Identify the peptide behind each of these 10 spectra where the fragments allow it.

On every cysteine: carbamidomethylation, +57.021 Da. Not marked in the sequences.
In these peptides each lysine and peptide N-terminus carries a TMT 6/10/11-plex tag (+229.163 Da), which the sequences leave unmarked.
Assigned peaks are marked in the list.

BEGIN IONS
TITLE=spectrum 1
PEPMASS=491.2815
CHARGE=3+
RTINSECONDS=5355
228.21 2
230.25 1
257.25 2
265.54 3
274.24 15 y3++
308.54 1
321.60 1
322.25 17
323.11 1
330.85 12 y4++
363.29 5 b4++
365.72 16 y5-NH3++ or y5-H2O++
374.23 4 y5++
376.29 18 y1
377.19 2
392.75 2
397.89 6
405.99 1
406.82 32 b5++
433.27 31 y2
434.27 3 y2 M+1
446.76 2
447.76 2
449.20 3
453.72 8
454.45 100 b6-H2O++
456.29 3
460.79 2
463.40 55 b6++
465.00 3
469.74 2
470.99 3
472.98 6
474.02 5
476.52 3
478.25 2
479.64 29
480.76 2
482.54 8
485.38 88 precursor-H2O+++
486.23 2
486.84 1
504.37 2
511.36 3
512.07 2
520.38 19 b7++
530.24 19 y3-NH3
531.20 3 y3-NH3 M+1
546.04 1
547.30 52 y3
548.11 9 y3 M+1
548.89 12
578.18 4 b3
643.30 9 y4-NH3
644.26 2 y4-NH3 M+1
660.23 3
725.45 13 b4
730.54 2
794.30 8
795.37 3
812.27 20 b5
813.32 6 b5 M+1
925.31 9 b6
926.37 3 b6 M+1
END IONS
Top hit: FSNFSINGK (prob. 99%)
PTMs: only the fixed ones; Error: -0.7 ppm; Matched intensity: 77%

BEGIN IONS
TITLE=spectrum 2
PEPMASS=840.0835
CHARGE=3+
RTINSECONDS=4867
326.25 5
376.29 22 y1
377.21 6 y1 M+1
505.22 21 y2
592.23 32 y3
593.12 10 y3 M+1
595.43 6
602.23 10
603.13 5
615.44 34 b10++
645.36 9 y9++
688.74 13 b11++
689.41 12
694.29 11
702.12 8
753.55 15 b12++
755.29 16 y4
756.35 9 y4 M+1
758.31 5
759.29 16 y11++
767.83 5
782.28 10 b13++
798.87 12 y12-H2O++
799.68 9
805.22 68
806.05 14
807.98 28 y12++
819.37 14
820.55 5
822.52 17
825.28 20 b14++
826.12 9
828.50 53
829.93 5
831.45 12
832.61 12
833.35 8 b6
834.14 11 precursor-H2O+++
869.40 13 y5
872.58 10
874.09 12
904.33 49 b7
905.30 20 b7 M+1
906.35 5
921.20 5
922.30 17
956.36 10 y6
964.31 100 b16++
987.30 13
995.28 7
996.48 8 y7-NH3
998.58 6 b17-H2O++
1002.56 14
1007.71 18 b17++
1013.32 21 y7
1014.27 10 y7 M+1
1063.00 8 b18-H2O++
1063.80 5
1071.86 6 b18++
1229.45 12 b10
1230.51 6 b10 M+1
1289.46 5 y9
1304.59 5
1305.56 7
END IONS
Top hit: GSAAWMAPEVFEGSNYSEK (prob. 99%)
PTMs: only the fixed ones; Error: +1.4 ppm; Matched intensity: 60%

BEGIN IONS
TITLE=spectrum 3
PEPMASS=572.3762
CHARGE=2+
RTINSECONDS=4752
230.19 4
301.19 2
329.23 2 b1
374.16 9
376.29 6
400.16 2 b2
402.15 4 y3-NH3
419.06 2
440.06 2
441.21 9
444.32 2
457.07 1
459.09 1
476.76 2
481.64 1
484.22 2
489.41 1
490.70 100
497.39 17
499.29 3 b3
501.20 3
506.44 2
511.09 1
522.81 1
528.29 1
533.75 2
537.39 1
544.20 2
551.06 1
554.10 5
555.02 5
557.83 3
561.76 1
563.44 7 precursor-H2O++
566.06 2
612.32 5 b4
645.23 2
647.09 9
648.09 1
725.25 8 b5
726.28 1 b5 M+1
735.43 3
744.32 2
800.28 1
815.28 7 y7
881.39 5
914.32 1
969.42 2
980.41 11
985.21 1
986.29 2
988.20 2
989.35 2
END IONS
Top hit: VAVLIPFR (prob. 45%) or VAVIIPFR (prob. 45%)

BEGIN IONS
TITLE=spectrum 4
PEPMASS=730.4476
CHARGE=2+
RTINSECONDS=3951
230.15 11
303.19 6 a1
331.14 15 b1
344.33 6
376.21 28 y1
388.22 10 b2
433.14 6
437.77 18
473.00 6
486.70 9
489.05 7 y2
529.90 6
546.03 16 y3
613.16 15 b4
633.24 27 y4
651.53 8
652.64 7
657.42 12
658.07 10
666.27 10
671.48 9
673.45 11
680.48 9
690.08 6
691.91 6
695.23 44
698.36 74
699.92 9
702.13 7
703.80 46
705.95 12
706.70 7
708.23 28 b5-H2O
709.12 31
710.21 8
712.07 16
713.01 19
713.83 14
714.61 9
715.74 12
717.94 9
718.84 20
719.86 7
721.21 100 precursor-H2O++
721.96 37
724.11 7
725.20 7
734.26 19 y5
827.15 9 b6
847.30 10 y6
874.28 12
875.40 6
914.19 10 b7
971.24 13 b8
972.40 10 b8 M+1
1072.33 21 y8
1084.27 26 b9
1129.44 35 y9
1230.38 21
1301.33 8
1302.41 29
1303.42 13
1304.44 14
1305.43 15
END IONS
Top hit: TGPQLTSGIK (prob. 99%)
PTMs: only the fixed ones; Error: -0.4 ppm; Matched intensity: 38%

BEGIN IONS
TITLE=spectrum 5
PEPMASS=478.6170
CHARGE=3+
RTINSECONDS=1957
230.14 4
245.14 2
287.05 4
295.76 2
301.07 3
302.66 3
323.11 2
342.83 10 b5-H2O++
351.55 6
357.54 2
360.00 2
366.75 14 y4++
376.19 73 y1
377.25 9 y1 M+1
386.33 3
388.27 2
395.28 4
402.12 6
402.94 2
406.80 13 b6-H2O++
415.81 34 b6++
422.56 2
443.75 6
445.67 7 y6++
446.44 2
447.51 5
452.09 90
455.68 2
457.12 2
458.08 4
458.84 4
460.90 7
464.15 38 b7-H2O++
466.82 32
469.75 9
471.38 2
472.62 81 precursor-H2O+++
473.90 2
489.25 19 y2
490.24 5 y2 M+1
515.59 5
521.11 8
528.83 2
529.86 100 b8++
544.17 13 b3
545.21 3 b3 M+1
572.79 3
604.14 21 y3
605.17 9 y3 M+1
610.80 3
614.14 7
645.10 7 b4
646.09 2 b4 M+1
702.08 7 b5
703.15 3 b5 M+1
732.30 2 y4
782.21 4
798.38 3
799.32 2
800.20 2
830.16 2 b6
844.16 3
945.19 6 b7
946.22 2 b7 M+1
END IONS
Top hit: SVQTGQDLK (prob. 99%)
PTMs: only the fixed ones; Error: +0.0 ppm; Matched intensity: 65%

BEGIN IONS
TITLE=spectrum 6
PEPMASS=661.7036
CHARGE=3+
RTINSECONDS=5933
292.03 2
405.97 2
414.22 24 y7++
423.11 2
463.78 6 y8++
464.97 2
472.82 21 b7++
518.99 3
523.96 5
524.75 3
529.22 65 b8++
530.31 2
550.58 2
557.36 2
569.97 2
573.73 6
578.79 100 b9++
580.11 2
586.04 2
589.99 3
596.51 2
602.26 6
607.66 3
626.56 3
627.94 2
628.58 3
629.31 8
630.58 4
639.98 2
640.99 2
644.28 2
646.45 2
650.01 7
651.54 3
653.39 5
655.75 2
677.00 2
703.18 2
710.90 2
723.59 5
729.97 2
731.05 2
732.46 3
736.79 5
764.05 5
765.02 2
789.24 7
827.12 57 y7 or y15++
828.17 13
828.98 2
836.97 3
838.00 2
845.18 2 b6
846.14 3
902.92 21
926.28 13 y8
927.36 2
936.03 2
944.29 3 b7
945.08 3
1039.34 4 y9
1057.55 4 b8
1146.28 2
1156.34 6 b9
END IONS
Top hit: TSLGEQVIVPPSELER (prob. 90%)
PTMs: only the fixed ones; Error: +0.1 ppm; Matched intensity: 63%

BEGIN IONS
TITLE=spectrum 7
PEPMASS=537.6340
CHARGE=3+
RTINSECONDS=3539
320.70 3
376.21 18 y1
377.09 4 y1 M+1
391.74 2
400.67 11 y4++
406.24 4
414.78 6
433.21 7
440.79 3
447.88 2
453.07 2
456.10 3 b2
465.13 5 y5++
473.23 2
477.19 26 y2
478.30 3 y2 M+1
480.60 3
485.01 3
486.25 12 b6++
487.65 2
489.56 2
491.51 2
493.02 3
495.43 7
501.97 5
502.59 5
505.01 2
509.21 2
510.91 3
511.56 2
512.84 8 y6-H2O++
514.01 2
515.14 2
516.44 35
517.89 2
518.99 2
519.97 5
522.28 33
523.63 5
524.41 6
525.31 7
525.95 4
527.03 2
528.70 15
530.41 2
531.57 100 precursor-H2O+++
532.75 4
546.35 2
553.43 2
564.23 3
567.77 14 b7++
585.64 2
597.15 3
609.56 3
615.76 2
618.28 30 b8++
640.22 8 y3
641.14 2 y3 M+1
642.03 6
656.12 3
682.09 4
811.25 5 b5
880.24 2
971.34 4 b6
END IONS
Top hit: EPLLECYTK (prob. 99%)
PTMs: only the fixed ones; Error: +0.6 ppm; Matched intensity: 53%

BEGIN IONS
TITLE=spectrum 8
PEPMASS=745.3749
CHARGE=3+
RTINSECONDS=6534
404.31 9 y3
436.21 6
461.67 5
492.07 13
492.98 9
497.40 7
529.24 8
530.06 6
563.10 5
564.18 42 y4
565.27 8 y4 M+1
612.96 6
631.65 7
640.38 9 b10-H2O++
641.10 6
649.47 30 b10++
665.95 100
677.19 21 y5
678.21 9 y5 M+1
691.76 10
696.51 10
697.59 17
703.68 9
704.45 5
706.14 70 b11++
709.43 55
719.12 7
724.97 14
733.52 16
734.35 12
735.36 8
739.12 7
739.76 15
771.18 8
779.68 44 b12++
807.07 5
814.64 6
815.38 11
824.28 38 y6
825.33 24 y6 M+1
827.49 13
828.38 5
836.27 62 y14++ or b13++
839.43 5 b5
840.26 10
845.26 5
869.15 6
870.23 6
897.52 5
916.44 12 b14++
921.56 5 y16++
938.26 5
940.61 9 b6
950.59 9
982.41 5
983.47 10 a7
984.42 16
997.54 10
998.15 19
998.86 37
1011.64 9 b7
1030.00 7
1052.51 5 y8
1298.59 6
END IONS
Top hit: YIGFETANGDIFICTQR (prob. 99%)
PTMs: only the fixed ones; Error: -0.5 ppm; Matched intensity: 43%

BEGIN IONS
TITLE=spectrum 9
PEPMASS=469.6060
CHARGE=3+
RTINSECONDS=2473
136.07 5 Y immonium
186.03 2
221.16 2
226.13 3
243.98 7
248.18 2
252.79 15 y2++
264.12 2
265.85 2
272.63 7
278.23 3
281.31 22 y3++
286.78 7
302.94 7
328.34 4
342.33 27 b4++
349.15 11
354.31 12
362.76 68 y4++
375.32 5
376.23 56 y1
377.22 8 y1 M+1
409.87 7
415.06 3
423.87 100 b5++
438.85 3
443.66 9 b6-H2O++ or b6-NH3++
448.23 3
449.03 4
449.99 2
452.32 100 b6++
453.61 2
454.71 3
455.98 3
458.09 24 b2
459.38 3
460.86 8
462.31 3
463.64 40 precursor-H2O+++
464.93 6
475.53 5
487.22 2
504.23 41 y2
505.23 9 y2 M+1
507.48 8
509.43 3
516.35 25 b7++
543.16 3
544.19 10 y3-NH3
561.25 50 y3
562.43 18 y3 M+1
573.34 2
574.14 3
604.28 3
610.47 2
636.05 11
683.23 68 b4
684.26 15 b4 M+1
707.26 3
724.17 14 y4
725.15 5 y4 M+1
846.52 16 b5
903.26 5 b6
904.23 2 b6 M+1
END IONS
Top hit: DLPQYGQK (prob. 98%)
PTMs: only the fixed ones; Error: -0.7 ppm; Matched intensity: 82%

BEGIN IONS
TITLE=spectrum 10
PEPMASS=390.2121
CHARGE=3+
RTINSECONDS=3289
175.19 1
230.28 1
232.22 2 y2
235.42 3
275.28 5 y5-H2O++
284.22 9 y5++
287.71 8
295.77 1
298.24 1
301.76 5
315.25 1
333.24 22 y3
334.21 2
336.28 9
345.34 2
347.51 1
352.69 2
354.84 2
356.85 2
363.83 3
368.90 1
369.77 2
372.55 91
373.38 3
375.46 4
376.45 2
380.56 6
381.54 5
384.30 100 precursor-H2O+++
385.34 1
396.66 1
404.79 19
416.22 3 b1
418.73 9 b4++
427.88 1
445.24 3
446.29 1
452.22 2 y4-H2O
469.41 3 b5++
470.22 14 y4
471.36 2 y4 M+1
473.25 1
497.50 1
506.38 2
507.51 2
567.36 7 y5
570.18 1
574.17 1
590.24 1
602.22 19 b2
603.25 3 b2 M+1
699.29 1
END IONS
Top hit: WWPHTGR (prob. 99%)
PTMs: only the fixed ones; Error: +0.4 ppm; Matched intensity: 51%

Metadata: Organism of origin: Mus musculus. The proteins were cleaved with trypsin. Fragmentation method: CID. MS2 resolution: low (0.5 m/z tolerance).